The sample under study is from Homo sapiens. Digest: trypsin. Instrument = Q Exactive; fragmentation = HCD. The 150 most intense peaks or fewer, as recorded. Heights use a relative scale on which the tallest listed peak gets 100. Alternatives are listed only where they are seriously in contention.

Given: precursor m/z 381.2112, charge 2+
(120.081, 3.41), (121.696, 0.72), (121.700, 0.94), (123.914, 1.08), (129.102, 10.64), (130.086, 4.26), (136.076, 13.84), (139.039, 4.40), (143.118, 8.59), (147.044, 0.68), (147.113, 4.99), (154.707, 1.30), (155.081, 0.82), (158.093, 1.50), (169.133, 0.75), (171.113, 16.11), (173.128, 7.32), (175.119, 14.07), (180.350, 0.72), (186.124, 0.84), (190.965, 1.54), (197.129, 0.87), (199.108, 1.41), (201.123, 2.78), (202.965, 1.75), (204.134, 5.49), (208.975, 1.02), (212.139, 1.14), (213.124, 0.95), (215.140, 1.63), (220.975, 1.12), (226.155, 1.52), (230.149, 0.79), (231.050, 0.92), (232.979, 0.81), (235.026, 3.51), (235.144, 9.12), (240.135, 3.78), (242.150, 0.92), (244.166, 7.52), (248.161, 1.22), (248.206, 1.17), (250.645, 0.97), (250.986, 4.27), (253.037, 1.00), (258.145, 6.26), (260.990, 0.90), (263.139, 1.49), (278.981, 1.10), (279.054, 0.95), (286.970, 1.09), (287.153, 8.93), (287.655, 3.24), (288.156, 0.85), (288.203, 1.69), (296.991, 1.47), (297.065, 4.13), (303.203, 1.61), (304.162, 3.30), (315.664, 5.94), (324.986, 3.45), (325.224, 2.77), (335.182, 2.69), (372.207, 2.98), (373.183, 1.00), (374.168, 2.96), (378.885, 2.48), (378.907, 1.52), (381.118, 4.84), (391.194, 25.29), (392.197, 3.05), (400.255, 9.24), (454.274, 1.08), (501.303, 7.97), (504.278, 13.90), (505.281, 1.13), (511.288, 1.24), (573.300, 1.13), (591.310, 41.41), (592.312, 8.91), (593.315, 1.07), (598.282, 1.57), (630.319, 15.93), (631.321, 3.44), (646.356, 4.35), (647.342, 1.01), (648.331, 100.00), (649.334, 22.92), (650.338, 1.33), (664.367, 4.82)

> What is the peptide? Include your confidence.
* LGSLSER, very high, 99%

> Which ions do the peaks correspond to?
143.118 (a2), 158.093 (y1-NH3), 171.113 (b2), 173.128 (SL-CO internal), 175.119 (y1), 201.123 (SL internal), 230.149 (a3), 240.135 (b3-H2O), 258.145 (b3), 287.153 (y5-H2O 2+), 287.655 (y5-H2O 2+ isotope), 288.156 (SLS internal), 304.162 (y2), 315.664 (y6-H2O 2+), 372.207 (precursor-H2O 2+), 373.183 (y3-H2O), 374.168 (y3-NH3), 391.194 (y3), 392.197 (y3 isotope), 504.278 (y4), 505.281 (y4 isotope), 573.300 (y5-H2O), 591.310 (y5), 592.312 (y5 isotope), 593.315 (y5 2nd isotope), 630.319 (y6-H2O), 631.321 (y6-H2O isotope), 648.331 (y6), 649.334 (y6 isotope), 650.338 (y6 2nd isotope)

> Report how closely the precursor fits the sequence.
Calc. m/z 381.2112, error -0.1 ppm.